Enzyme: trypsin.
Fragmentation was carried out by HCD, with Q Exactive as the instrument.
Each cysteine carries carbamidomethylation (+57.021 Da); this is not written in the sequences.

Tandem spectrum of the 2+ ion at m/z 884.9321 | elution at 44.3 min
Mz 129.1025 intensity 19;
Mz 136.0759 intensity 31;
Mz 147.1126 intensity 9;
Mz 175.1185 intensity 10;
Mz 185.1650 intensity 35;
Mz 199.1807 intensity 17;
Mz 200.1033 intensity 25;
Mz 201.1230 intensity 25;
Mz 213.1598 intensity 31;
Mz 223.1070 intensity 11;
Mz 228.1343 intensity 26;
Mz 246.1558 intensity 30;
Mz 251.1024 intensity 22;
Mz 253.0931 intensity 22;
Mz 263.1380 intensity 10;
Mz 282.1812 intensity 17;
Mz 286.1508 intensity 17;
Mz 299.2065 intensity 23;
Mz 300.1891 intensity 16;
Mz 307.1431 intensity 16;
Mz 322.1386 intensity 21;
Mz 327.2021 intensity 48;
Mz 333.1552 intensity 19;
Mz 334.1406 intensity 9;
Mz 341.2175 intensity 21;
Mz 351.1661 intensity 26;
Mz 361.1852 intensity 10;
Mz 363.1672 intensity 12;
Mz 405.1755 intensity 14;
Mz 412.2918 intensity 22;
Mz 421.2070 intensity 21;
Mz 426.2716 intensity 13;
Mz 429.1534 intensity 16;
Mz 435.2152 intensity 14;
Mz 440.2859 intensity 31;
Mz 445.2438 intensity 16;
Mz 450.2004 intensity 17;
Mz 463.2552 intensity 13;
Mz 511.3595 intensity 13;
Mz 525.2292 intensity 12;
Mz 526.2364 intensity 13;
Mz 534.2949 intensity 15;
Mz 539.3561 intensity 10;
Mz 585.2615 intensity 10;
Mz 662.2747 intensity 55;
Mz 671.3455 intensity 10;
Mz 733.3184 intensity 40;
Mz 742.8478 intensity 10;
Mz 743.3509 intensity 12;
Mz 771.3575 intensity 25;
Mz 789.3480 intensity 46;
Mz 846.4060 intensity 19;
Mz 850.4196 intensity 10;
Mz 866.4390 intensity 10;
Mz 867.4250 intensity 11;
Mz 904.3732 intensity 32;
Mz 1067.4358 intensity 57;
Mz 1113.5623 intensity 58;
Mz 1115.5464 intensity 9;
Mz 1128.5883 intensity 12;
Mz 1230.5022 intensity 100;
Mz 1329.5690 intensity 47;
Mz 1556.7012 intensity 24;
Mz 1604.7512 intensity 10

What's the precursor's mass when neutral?
1767.850 Da, found by subtracting 1.00728 from the m/z and multiplying the difference by 2.

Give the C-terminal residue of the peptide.
R = arginine.

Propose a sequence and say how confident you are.
- LVGGLVYYDGQQDDAR - firm, 99%

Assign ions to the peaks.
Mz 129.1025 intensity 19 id unknown;
Mz 136.0759 intensity 31 id immonium Y;
Mz 147.1126 intensity 9 id unknown;
Mz 175.1185 intensity 10 id y1+;
Mz 185.1650 intensity 35 id a2+;
Mz 199.1807 intensity 17 id unknown;
Mz 200.1033 intensity 25 id unknown;
Mz 201.1230 intensity 25 id unknown;
Mz 213.1598 intensity 31 id b2+;
Mz 223.1070 intensity 11 id unknown;
Mz 228.1343 intensity 26 id internal GGL;
Mz 246.1558 intensity 30 id y2+;
Mz 251.1024 intensity 22 id unknown;
Mz 253.0931 intensity 22 id unknown;
Mz 263.1380 intensity 10 id unknown;
Mz 282.1812 intensity 17 id unknown;
Mz 286.1508 intensity 17 id unknown;
Mz 299.2065 intensity 23 id a4+;
Mz 300.1891 intensity 16 id unknown;
Mz 307.1431 intensity 16 id unknown;
Mz 322.1386 intensity 21 id unknown;
Mz 327.2021 intensity 48 id b4+;
Mz 333.1552 intensity 19 id unknown;
Mz 334.1406 intensity 9 id unknown;
Mz 341.2175 intensity 21 id unknown;
Mz 351.1661 intensity 26 id unknown;
Mz 361.1852 intensity 10 id y3+;
Mz 363.1672 intensity 12 id unknown;
Mz 405.1755 intensity 14 id unknown;
Mz 412.2918 intensity 22 id a5+;
Mz 421.2070 intensity 21 id unknown;
Mz 426.2716 intensity 13 id unknown;
Mz 429.1534 intensity 16 id unknown;
Mz 435.2152 intensity 14 id unknown;
Mz 440.2859 intensity 31 id b5+;
Mz 445.2438 intensity 16 id unknown;
Mz 450.2004 intensity 17 id unknown;
Mz 463.2552 intensity 13 id unknown;
Mz 511.3595 intensity 13 id a6+;
Mz 525.2292 intensity 12 id unknown;
Mz 526.2364 intensity 13 id unknown;
Mz 534.2949 intensity 15 id unknown;
Mz 539.3561 intensity 10 id b6+;
Mz 585.2615 intensity 10 id unknown;
Mz 662.2747 intensity 55 id unknown;
Mz 671.3455 intensity 10 id unknown;
Mz 733.3184 intensity 40 id unknown;
Mz 742.8478 intensity 10 id unknown;
Mz 743.3509 intensity 12 id unknown;
Mz 771.3575 intensity 25 id unknown;
Mz 789.3480 intensity 46 id y7+;
Mz 846.4060 intensity 19 id unknown;
Mz 850.4196 intensity 10 id unknown;
Mz 866.4390 intensity 10 id unknown;
Mz 867.4250 intensity 11 id unknown;
Mz 904.3732 intensity 32 id y8+;
Mz 1067.4358 intensity 57 id y9+;
Mz 1113.5623 intensity 58 id unknown;
Mz 1115.5464 intensity 9 id unknown;
Mz 1128.5883 intensity 12 id unknown;
Mz 1230.5022 intensity 100 id y10+;
Mz 1329.5690 intensity 47 id y11+;
Mz 1556.7012 intensity 24 id y14+;
Mz 1604.7512 intensity 10 id unknown

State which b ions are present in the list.
b2, b4, b5 and b6.

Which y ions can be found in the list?
y1, y2, y3, y7, y8, y9, y10, y11 and y14.